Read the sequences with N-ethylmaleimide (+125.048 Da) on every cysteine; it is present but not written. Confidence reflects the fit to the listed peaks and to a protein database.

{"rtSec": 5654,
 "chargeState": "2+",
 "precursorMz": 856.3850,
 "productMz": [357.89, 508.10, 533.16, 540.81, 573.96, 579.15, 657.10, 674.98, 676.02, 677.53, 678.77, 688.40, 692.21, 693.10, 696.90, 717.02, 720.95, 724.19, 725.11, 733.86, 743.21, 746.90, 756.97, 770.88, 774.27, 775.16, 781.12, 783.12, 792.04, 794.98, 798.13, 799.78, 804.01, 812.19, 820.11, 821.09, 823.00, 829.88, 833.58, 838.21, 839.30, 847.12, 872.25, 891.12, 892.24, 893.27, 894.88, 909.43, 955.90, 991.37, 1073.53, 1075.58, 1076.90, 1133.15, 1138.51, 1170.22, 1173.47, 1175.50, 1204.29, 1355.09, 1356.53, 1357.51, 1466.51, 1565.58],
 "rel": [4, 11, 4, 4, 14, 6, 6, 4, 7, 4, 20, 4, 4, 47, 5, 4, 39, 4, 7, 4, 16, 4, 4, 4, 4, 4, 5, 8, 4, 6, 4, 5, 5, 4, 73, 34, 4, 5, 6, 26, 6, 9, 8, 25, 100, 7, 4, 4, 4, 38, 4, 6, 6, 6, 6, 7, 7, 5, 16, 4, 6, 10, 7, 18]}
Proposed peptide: CETDFVAQNADFVK
Reliability: 99%
Runners-up: -
Modified residues: only the fixed ones | Bonds covered: 9 of 13 | Observed mass: 1710.755 Da | Residues whose order the peaks leave open: C1-E2, T3-D4, D11-V13
Peak assignments:
  892.24 y8
  820.11 b6
  693.10 y6
  720.95 b5
  991.37 y9
  891.12 b7
  1565.58 b13
  1204.29 b10
  573.96 b4
  508.10 y4
  847.12 p-H2O(2+)
  893.27 y8 M+1
  1133.15 b9
  1138.51 y10
  579.15 y5
  792.04 a6
  357.89 b2

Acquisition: Protease used: trypsin. Spectra from Orbitrap Fusion Lumos, fragmentation method CID. The fragment scans are low resolution (about ±0.5 m/z).